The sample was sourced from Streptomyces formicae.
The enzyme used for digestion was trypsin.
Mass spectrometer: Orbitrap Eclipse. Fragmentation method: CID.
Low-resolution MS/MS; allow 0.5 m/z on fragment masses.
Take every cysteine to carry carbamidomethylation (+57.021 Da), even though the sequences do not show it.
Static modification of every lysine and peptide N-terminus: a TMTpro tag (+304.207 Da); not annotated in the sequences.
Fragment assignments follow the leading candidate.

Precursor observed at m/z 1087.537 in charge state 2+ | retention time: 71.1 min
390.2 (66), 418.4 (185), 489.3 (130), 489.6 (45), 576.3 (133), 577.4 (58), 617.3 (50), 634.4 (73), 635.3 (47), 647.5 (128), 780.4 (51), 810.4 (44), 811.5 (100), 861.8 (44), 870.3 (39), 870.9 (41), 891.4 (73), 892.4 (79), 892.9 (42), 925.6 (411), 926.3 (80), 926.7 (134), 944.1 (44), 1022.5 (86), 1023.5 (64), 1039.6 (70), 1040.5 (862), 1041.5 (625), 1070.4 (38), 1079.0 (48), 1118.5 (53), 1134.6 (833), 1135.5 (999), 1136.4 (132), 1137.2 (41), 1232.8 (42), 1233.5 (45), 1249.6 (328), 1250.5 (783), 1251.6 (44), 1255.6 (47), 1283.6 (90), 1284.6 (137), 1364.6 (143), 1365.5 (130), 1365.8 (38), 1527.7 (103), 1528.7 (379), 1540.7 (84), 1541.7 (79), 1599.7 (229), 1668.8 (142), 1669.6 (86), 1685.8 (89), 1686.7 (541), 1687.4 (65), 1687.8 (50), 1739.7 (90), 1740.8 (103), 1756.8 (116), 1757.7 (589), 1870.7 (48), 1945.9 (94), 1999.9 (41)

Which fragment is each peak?
390.2: a1 | 418.4: b1 | 489.3: y4-NH3 or b2 | 576.3: b3 | 577.4: b3 isotope | 617.3: y5-NH3 | 634.4: y5 | 647.5: b4 | 810.4: b5 | 891.4: y7 | 925.6: b6 | 1022.5: b7-H2O | 1040.5: b7 | 1041.5: b7 isotope | 1134.6: y10 | 1249.6: y11 | 1255.6: a10 | 1283.6: b10 | 1364.6: y12 | 1365.5: y12 isotope | 1527.7: y13 | 1540.7: b12 | 1541.7: b12 isotope | 1668.8: b13 | 1685.8: y15 | 1739.7: b14 or y16-NH3 | 1756.8: y16 | 1999.9: b16

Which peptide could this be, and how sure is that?
1) LASAYDDGGEQEQAFLR (prob. 99%)

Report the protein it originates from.
Acyl-CoA dehydrogenase (KY5_6350c, A0A291QII2), residues 358 to 374.

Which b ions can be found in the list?
b1, b3, b4, b5, b6, b7, b10, b12, b13 and b16.